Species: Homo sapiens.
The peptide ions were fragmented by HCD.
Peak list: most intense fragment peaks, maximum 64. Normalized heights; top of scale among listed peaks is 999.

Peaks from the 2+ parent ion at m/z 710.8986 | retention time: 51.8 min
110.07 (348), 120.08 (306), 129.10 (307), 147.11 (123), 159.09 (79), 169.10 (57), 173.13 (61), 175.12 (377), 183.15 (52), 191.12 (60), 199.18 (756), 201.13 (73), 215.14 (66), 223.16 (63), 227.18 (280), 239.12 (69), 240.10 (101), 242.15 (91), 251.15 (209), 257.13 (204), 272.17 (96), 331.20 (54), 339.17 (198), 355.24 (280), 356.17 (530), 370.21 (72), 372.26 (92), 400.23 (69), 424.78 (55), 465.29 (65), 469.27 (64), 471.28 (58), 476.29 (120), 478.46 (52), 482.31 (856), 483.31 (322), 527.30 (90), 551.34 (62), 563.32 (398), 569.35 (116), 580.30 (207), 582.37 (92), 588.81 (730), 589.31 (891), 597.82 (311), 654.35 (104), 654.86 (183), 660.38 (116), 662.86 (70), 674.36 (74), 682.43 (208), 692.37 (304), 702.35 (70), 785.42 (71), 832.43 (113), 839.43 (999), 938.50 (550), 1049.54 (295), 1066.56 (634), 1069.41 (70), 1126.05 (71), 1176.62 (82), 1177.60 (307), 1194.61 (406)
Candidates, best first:
  LIQQVFESGGSKK 99%
Modified residues: none; Elemental formula: C63H105N17O20; Calculated mass: 1419.7722 Da; Precursor mass error: +7.4 ppm; Source protein: Autoimmune regulator (AIRE, O43918); Protein positions: 210-222; Measured neutral mass: 1419.783 Da
Ion assignments: 839.43 -> y8, 589.31 -> y11-NH3 2+, 199.18 -> a2, 588.81 -> y11-H2O 2+, 1066.56 -> y10, 938.50 -> y9, 1194.61 -> y11, 563.32 -> y6, 483.31 -> b4, 597.82 -> y11 2+, 129.10 -> y1-H2O, 1177.60 -> y11-NH3, 120.08 -> imm F, 692.37 -> y7, 1049.54 -> y10-NH3, 227.18 -> b2, 355.24 -> b3, 257.13 -> int QQ, 147.11 -> y1, 476.29 -> y5, 654.35 -> y12 2+, 582.37 -> b5, 242.15 -> int IQ, 1176.62 -> y11-H2O, 674.36 -> y7-H2O, 370.21 -> int IQQ, 465.29 -> b4-H2O